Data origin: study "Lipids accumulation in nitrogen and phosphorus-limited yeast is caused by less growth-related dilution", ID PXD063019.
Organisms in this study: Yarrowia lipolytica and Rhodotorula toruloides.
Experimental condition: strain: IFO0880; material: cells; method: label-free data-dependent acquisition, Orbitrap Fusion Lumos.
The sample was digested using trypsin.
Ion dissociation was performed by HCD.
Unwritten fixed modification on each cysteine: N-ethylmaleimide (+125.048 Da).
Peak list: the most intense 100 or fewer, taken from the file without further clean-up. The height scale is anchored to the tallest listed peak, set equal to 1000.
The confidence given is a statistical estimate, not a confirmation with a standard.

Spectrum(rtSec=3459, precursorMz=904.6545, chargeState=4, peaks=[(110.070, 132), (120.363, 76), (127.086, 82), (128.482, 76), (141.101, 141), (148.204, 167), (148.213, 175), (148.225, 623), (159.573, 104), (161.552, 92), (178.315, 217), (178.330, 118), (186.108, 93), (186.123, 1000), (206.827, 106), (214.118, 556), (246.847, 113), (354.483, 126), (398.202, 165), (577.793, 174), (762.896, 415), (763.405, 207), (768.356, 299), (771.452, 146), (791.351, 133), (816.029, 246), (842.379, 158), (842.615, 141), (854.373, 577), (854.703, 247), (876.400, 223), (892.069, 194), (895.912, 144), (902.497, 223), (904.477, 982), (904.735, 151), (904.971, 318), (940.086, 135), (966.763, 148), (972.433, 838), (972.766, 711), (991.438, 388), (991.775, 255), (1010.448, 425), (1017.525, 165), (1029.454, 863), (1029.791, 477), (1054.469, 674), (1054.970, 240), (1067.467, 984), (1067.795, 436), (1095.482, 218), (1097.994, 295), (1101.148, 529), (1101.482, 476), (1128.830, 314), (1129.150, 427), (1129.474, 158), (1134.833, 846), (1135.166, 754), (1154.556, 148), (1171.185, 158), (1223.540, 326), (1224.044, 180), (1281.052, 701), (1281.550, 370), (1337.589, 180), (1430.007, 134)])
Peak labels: 110.070 -> immonium H, 186.123 -> a2+, 214.118 -> b2+, 398.202 -> b4-H2O+, 577.793 -> y11++, 768.356 -> y14++, 771.452 -> y8+, 816.029 -> y23+++, 854.373 -> y24+++, 854.703 -> y24+++ 13C, 876.400 -> y16++, 892.069 -> y25+++, 902.497 -> y9+, 940.086 -> y27+++, 972.433 -> y28+++, 972.766 -> y28+++ 13C, 991.438 -> y29+++, 991.775 -> y29+++ 13C, 1010.448 -> y30+++, 1017.525 -> y10+, 1029.454 -> y31+++, 1029.791 -> y31+++ 13C, 1054.469 -> y19++, 1054.970 -> y19++ 13C, 1067.467 -> y32+++, 1067.795 -> y32+++ 13C, 1097.994 -> y20++, 1101.148 -> y33+++, 1101.482 -> y33+++ 13C, 1134.833 -> y34+++, 1135.166 -> y34+++ 13C, 1154.556 -> y11+, 1223.540 -> y23++, 1224.044 -> y23++ 13C, 1281.052 -> y24++, 1281.550 -> y24++ 13C, 1337.589 -> y25++
Top candidate: NVTTNGGGPGSIN(deam)GGHSPQMSEYSMHDMVANGALAR
Confidence: strong
Competing matches: none
Modifications: deamidation on N13
Precursor error: -1.3 ppm
Cleavages seen: 19 of 35
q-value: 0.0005